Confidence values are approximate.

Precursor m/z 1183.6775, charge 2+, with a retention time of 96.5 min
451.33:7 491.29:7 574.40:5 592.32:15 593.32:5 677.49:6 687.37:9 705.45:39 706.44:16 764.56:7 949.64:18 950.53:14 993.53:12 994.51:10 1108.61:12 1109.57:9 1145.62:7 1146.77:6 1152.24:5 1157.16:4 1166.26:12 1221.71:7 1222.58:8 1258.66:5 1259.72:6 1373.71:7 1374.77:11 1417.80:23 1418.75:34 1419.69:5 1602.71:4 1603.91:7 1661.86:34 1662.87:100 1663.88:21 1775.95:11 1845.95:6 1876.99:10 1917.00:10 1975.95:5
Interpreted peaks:
| m/z | ion |
|---|---|
| 451.33 | y1 |
| 491.29 | b2 |
| 574.40 | b3-H2O |
| 592.32 | b3 |
| 593.32 | b3+i |
| 677.49 | a4 |
| 687.37 | b4-H2O |
| 705.45 | b4 |
| 706.44 | b4+i |
| 764.56 | y4 |
| 949.64 | b6 |
| 950.53 | b6+i |
| 993.53 | y6 |
| 1108.61 | y7 |
| 1109.57 | y7+i |
| 1145.62 | b8 |
| 1146.77 | b8+i |
| 1221.71 | y8 |
| 1258.66 | b9 |
| 1373.71 | b10 |
| 1417.80 | y10 |
| 1602.71 | b12 |
| 1661.86 | y12 |
Proposed peptide: (+304.21)-SVTLPFPVIDNDELAK(+304.21)
Confidence in the match: 0.99
Not ruled out: none close
Molecular formula: C96[13C]14H178N20[15N]4O32
Precursor error: +0.6 ppm
Backbone bonds with an ion: 9 of 15
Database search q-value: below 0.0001
Precursor neutral mass: 2365.340 Da
Order taken from the database: S1-V2, P5-F6, P7-V8, N11-D12, E13-A15

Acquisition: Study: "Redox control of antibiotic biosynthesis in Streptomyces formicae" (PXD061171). Taxon: Streptomyces formicae. Sample details: material: whole-cell biomass; medium: SFM agar; time: 5 days growth. Enzymatic digestion was performed using trypsin. Peptides were fragmented with CID and the spectra were recorded on Orbitrap Eclipse. Fragment tolerance: 0.5 m/z.